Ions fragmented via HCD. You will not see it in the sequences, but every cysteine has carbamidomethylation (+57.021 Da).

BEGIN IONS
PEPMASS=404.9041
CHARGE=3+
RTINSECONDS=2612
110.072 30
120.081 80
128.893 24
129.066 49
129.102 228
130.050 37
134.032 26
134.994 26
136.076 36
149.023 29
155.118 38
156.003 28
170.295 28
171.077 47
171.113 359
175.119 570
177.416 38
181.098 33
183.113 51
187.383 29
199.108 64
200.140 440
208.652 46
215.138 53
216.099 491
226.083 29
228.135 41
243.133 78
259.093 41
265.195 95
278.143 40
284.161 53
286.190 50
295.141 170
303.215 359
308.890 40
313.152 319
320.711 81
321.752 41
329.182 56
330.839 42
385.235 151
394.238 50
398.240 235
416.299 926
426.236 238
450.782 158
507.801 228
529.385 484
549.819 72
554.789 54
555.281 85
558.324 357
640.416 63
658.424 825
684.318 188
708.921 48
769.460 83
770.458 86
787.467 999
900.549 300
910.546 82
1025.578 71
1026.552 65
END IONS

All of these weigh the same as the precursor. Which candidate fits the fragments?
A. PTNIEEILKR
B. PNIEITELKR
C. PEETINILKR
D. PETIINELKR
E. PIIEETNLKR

A fits best.

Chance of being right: 99%
Peak assignments: 787.467: y6, 416.299: y3, 658.424: y5, 175.119: y1, 216.099: TN internal, 529.385: y4, 200.140: y3-NH3^2, 171.113: a2, 303.215: y2, 558.324: y9^2, 313.152: b3, 900.549: y7, 426.236: b4, 398.240: a4, 507.801: y8^2, 684.318: b6, 295.141: b3-H2O, 450.782: y7^2, 385.235: y6-H2O^2, 265.195: y4^2, 555.281: b5, 769.460: y6-H2O, 320.711: y5-H2O^2, 243.133: IE internal, 549.819: y9-NH3^2, 199.108: b2, 640.416: y5-H2O, 329.182: TNI internal, 215.138: IE-CO internal, 394.238: y6^2, 286.190: y2-NH3, 208.652: y3^2, 228.135: NI internal, 259.093: EE internal, 181.098: b2-H2O